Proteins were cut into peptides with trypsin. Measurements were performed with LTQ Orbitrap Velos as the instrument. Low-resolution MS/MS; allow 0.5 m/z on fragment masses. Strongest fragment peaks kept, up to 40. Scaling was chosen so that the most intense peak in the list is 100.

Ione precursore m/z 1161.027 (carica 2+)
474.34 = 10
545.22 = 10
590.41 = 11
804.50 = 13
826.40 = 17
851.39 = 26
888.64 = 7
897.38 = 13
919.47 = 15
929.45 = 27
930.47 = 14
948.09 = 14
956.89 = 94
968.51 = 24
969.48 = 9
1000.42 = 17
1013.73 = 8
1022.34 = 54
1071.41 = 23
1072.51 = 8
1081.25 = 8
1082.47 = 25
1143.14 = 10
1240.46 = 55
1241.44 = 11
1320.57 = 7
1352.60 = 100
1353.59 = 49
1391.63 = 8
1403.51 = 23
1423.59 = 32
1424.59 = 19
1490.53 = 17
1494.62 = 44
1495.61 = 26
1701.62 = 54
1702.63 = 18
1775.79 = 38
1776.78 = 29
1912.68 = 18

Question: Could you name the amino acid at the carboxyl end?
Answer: Residue: lysine (K).

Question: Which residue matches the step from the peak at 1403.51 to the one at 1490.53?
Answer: Measured gap 87.02 versus residue mass 87.03: a match to serine (S).

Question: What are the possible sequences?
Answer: YNMPNPNSYSAYDTLGAMLAK (firm)

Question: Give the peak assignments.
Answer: y18++ = 956.89; y12 = 1240.46; y19++ = 1022.34; y16 = 1701.62; y16++ = 851.39; y10 = 1082.47; y13 = 1403.51; y18 = 1912.68; y16 13C = 1702.63; y14 = 1490.53; y9 = 919.47; y8 = 804.50; y12 13C = 1241.44; b9 = 1081.25

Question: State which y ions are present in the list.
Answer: y8, y9, y10, y12, y13, y14, y16, y18 and y19.